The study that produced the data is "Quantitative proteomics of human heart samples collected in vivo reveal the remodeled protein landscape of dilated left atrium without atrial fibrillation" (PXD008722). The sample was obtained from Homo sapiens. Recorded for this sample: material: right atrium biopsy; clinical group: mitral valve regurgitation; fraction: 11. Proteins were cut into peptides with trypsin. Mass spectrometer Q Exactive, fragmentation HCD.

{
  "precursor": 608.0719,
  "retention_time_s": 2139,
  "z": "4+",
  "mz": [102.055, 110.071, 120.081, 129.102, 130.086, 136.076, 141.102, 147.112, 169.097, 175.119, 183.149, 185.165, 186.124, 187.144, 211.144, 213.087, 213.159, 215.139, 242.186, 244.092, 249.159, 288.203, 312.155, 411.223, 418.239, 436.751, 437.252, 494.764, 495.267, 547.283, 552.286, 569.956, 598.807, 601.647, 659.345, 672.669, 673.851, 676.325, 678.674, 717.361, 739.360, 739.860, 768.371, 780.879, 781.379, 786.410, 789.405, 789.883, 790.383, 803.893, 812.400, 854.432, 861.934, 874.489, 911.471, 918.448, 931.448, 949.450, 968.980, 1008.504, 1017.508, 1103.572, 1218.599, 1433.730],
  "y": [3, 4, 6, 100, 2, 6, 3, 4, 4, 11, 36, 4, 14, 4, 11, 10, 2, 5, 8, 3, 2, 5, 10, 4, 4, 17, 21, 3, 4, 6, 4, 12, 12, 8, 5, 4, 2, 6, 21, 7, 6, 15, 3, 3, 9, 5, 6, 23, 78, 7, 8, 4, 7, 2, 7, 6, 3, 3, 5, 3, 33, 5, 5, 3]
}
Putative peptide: GKPIPDVVW(+3.99)SKDGKELEETAAR - fairly high
Calculated monoisotopic mass: 2428.2598 Da
Mass error: -0.5 ppm
Matched intensity: 30%
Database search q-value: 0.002
Source protein: Titin (TTN, Q8WZ42)
Position in protein: 25660-25681
Organism: Homo sapiens
Stretches of unproven order: G1-K2, P3-I4, G13-K14, T19-A21
Identified fragments: 102.055 = immonium E; 169.097 = b(2)-17; 175.119 = y(1); 186.124 = b(2); 312.155 = int PDV; 411.223 = int PDVV; 418.239 = y(4); 547.283 = y(5); 552.286 = y(10)^2; 673.851 = y(12)^2; 676.325 = y(6); 678.674 = y(18)^3; 717.361 = y(13)^2; 789.405 = y(7); 803.893 = y(14)-17^2; 812.400 = y(14)^2; 861.934 = y(15)^2; 911.471 = y(16)^2; 918.448 = y(8); 968.980 = y(17)^2; 1008.504 = y(18)-18^2; 1017.508 = y(18)^2; 1103.572 = y(10); 1218.599 = y(11); 1433.730 = y(13)